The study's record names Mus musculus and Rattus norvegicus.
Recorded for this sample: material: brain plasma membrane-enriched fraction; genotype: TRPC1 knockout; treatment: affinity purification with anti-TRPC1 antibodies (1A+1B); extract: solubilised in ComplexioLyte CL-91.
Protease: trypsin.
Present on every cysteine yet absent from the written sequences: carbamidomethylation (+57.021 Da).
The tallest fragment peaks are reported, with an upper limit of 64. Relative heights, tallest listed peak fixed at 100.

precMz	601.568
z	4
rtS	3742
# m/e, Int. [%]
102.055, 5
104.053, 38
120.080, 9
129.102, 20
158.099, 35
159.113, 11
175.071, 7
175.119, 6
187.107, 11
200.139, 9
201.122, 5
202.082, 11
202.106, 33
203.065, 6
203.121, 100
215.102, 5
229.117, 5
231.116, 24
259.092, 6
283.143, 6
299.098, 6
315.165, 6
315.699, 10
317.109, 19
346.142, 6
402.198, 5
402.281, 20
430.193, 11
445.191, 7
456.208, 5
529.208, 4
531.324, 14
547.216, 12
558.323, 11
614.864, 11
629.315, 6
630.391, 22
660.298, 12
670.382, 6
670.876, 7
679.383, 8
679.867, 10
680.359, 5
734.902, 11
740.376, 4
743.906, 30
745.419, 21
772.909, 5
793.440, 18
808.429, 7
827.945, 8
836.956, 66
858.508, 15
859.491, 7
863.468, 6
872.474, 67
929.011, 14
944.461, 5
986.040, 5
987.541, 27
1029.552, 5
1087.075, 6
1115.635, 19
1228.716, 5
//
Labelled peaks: {"a(2)": 203.121, "y(15)²⁺": 872.474, "y(14)²⁺": 836.956, "immonium M": 104.053, "y(12)²⁺": 743.906, "y(8)": 987.541, "b(2)": 231.116, "y(5)": 630.391, "y(6)": 745.419, "y(3)": 402.281, "y(1)-H2O": 129.102, "internal N(+0.98)SN": 317.109, "y(9)": 1115.635, "y(13)²⁺": 793.440, "y(7)": 858.508, "y(16)²⁺": 929.011, "y(4)": 531.324, "b(6)": 660.298, "b(5)": 547.216, "y(10)²⁺": 614.864, "internal SV": 187.107, "internal SV-CO": 159.113, "y(12)-H2O²⁺": 734.902, "y(9)²⁺": 558.323, "internal SN": 202.082, "internal N(+0.98)SNL": 430.193, "y(5)²⁺": 315.699, "y(11)²⁺": 679.383, "y(14)-H2O²⁺": 827.945, "internal SVEE": 445.191, "y(11)-NH3²⁺": 670.876, "internal N(+0.98)S-CO": 175.071, "y(19)²⁺": 1087.075, "internal N(+0.98)SN-H2O": 299.098, "y(11)-H2O²⁺": 670.382, "y(15)-H2O²⁺": 863.468, "internal EE": 259.092, "internal SNL": 315.165, "internal N(+0.98)S": 203.065, "b(3)": 346.142, "internal VN(+0.98)": 215.102, "internal VE": 229.117, "y(18)²⁺": 1029.552, "internal VE-CO": 201.122, "y(17)²⁺": 986.040, "immonium E": 102.055, "y(10)": 1228.716, "b(5)-H2O": 529.208}
Peptide candidates:
  MVN(+0.98)SNLASVEELKEIDVEVRK (high, 95%)
Modifications: deamidation on N3 | Theoretical neutral mass: 2402.2363 Da | Intensity explained: 83% | Precursor neutral mass: 2402.243 Da